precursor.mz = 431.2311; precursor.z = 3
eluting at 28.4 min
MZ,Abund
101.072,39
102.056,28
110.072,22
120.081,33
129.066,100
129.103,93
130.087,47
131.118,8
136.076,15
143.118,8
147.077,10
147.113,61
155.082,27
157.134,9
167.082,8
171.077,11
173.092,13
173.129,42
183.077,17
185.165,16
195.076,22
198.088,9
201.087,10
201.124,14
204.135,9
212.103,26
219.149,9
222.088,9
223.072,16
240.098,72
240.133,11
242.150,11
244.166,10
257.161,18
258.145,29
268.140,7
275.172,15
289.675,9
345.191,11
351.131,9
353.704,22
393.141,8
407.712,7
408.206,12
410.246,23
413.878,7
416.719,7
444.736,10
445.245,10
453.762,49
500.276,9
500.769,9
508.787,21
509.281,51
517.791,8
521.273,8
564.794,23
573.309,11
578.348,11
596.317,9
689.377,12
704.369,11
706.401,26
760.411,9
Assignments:
y1 +K: 147.113
y2 +Q: 275.172
y4++ +RF: 289.675
y5 +Q: 706.401
y5++: 353.704
y6++ +L: 410.246
y7++ +S: 453.762
y8++ +Q: 517.791
y1-H2O: 129.103
y1-NH3: 130.087
y2-H2O: 257.161
y2-NH3: 258.145
y5-NH3: 689.377
y5-NH3++: 345.191
y7-NH3++: 445.245
y8-H2O++: 508.787
y8-NH3++: 509.281
y9-NH3++: 573.309
b2-H2O: 240.098
a1: 102.056
int. SL-CO: 173.129
int. SL: 201.124
int. LQ: 242.150
immonium Q: 101.072
immonium F: 120.081
Possible identities:
1. EQQSLQRFQK | 99%
Error: +2.6 ppm
Bonds covered: 7 of 9
Protein match: Transport and Golgi organization protein 1 homolog (MIA3, Q5JRA6)
Residues whose order the peaks leave open: E1-Q2, R7-F8

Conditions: The origin of the sample is Homo sapiens. The peptides come from proteins digested with trypsin. Which fragmentation method? HCD.